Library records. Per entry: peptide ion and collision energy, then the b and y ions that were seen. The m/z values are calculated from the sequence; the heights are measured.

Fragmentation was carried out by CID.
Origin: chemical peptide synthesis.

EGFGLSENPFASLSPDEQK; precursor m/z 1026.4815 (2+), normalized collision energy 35
404.214 40 "y_3" | 487.743 30 "y_9 2+" | 504.245 50 "b_5" | 519.241 50 "y_4" | 591.277 20 "b_6"
616.294 799 "y_5" | 703.326 999 "y_6" | 720.320 40 "b_7" | 816.410 350 "y_7" | 831.404 20 "y_15 2+"
834.363 100 "b_8" | 859.915 60 "y_16 2+" | 903.442 749 "y_8" | 931.416 10 "b_9" | 933.449 90 "y_17 2+"
974.479 270 "y_9" | 1078.484 60 "b_10" | 1121.547 70 "y_10" | 1149.521 200 "b_11" | 1218.600 859 "y_11"
1236.553 40 "b_12" | 1332.643 450 "y_12" | 1349.637 190 "b_13" | 1436.669 210 "b_14" | 1461.686 110 "y_13"
1548.718 260 "y_14" | 1648.749 30 "b_16" | 1661.802 10 "y_15" | 1777.792 30 "b_17" | 1905.850 20 "b_18"

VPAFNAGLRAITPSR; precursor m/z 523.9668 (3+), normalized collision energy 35
197.128 57 "b_2" | 460.251 29 "y_4" | 485.793 86 "y_9 2+" | 578.333 171 "y_11 2+" | 651.867 342 "y_12 2+"
687.386 999 "y_13 2+" | 735.912 457 "y_14 2+"

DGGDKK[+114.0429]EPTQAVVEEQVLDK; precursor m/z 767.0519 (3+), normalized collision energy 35
230.077 10 "b_3" | 262.140 70 "y_2" | 345.104 50 "b_4" | 358.172 10 "b_6 2+" | 375.224 80 "y_3"
473.199 10 "b_5" | 474.292 70 "y_4" | 480.256 20 "y_8 2+" | 521.744 40 "b_9 2+" | 529.790 30 "y_9 2+"
565.309 20 "y_10 2+" | 585.773 200 "b_10 2+" | 602.351 90 "y_5" | 621.291 470 "b_11 2+" | 629.338 60 "y_11 2+"
670.826 629 "b_12 2+" | 679.862 50 "y_12 2+" | 715.337 60 "b_6" | 720.360 420 "b_13 2+" | 728.388 200 "y_13 2+"
731.393 250 "y_6" | 784.881 70 "b_14 2+" | 792.909 20 "y_14 2+" | 844.380 130 "b_7" | 849.402 90 "b_15 2+"
860.436 480 "y_7" | 913.432 80 "b_16 2+" | 913.978 80 "y_15 2+" | 941.432 30 "b_8" | 959.504 999 "y_8"
962.966 190 "b_17 2+" | 978.026 50 "y_16 2+" | 1019.508 320 "b_18 2+" | 1035.539 30 "y_17 2+" | 1042.480 70 "b_9"
1058.573 330 "y_9" | 1064.050 10 "y_18 2+" | 1077.021 190 "b_19 2+" | 1129.610 210 "y_10" | 1170.539 20 "b_10"
1241.576 30 "b_11" | 1257.668 30 "y_11" | 1439.713 10 "b_13"